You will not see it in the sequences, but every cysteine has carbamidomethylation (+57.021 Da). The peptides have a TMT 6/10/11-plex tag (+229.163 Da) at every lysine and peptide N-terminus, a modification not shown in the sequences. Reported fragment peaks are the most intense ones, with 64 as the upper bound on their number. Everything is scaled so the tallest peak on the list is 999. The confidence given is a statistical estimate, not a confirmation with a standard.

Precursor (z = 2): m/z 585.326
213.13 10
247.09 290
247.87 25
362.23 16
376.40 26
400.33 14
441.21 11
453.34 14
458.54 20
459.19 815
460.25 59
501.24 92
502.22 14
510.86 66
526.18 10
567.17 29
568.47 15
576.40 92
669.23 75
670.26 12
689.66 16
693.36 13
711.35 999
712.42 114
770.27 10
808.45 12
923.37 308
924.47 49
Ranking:
1) VATPLPDPM (prob. 99%)
Modifications: only the fixed ones
Chemical formula: C50[13C]4H89N10[15N]O15S
Calculated mass: 1168.6365 Da
Matched intensity: 91%
Protein: Desmoglein-2 (DSG2, Q14126)
Position in protein: 920-928
Organism: Homo sapiens
Measured neutral mass: 1168.637 Da
Residues whose order the peaks leave open: V1-T3, P4-L5, P8-M9
Labelled peaks: y2 247.09, y4 459.19, y4 13C 460.25, b3 501.24, b3 13C 502.22, precursor-18^2 576.40, y6 669.23, y6 13C 670.26, b5 711.35, b5 13C 712.42, b6 808.45, b7 923.37, b7 13C 924.47

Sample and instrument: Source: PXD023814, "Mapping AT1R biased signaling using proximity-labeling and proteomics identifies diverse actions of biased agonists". Sample source (organism): Homo sapiens. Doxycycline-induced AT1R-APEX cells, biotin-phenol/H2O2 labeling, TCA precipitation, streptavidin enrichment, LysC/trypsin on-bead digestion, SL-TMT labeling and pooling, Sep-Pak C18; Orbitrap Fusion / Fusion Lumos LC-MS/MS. Sample conditions: material: cells (streptavidin-enriched proximity-labeled proteins); genotype: doxycycline-inducible AT1R-APEX overexpression; extract: biotin-streptavidin enrichment; method: TMT multiplexed labeling, Orbitrap. Peptides were generated by digestion with trypsin. Peptides were fragmented with CID. Expect fragment mass errors of up to 0.5 m/z.